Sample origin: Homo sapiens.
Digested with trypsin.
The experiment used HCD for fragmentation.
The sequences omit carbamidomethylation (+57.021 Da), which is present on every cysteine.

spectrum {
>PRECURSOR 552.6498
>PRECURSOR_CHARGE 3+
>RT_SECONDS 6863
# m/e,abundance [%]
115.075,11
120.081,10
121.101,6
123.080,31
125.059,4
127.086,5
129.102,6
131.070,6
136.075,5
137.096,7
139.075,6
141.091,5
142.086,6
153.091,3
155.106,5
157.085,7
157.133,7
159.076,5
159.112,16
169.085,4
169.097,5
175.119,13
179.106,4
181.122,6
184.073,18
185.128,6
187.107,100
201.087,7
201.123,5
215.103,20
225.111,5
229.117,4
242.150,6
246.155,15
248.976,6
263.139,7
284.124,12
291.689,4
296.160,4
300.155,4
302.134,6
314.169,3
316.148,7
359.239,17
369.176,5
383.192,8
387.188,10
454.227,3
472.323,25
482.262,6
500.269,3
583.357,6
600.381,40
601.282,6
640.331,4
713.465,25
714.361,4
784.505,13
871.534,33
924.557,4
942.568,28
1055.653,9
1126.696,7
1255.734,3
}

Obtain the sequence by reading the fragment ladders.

Precursor m/z 552.6498, charge 3+, neutral mass 1654.928 Da.

y series read C-terminus first; origin at water plus a proton (19.018):
y1 175.119: +156.101 = R
y2 246.155: +71.036 = A
y3 359.239: +113.084 = L/I
y4 472.323: +113.084 = L/I
y5 600.381: +128.058 = Q
y6 713.465: +113.084 = L/I
y7 784.505: +71.040 = A
y8 871.534: +87.029 = S
y9 942.568: +71.034 = A
y10 1055.653: +113.085 = L/I
y11 1126.696: +71.043 = A
y12 1255.734: +129.038 = E
End of the y ladder to MH+: 400.20 = an unread stretch

For the b series, read from the N-terminus and start from a proton (1.007):
b2 215.103: +214.096 = a gap, perhaps D + V
b3 302.134: +87.031 = S
b 601.282: +299.148 = a gap, perhaps L/I + W
b 714.361: +113.079 = L/I

Across the two ladders, b 302.134 to the complement of y 1255.734: 99.07 = V

These steps get as far as {214.096}SVEALASALQLLAR, leaving the gaps open. Leu and Ile weigh the same, so both are written L.

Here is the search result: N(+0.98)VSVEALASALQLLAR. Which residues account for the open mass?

N(+0.98)V weighs 214.095, for the gap of 214.096.
Total: 1654.925 Da calculated, 1654.928 Da from the precursor.

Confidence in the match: 99%
Annotation:
internal AL-CO: 157.133
internal AS: 159.076
y1: 175.119
internal AL: 185.128
a2: 187.107
internal EA: 201.087
internal VE-CO: 201.123
b2: 215.103
internal VE: 229.117
internal LQ: 242.150
y2: 246.155
b3-H2O: 284.124
internal EAL-H2O: 296.160
internal VEA: 300.155
b3: 302.134
internal EAL: 314.169
internal SVE: 316.148
y3: 359.239
b4-H2O: 383.192
internal SVEA: 387.188
y4: 472.323
y5-NH3: 583.357
y5: 600.381
b6: 601.282
y6: 713.465
b7: 714.361
y7: 784.505
y8: 871.534
y9-H2O: 924.557
y9: 942.568
y10: 1055.653
y11: 1126.696
y12: 1255.734